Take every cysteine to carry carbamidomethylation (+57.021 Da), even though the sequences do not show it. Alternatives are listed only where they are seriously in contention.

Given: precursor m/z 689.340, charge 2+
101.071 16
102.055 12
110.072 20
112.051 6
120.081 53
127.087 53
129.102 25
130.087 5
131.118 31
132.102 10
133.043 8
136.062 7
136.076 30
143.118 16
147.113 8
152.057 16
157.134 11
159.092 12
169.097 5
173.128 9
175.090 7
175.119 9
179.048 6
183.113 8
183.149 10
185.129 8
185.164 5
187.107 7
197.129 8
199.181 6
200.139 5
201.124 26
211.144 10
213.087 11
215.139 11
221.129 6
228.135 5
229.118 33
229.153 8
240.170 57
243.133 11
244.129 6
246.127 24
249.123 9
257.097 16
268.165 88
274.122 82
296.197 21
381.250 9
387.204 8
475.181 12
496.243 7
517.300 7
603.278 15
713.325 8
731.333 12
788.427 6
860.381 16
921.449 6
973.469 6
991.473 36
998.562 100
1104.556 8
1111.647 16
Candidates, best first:
- LCLPDFDKQEL 0.65
Precursor neutral mass: 1376.665 Da
Fragment annotation: b2 at 274.122, immonium F at 120.081, y8 at 991.473, a2 at 246.127, immonium Q at 101.071, PDFDK internal at 603.278, PDFDKQ internal at 731.333, PDFD internal at 475.181, immonium E at 102.055, y2-H2O at 243.133, y1 at 132.102, immonium C(cam) at 133.043, b3 at 387.204, y9 at 1104.556, y8^2+ at 496.243, y4 at 517.300, y8-H2O at 973.469

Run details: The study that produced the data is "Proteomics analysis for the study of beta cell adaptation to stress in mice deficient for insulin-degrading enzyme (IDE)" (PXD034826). Organism of origin: Mus musculus. Recorded for this sample: strain: NOD; material: pancreatic islets. Cleavage enzyme: trypsin. The spectra were recorded on timsTOF. Multiply charged fragments may be listed at their singly charged m/z, since the data were charge-deconvoluted.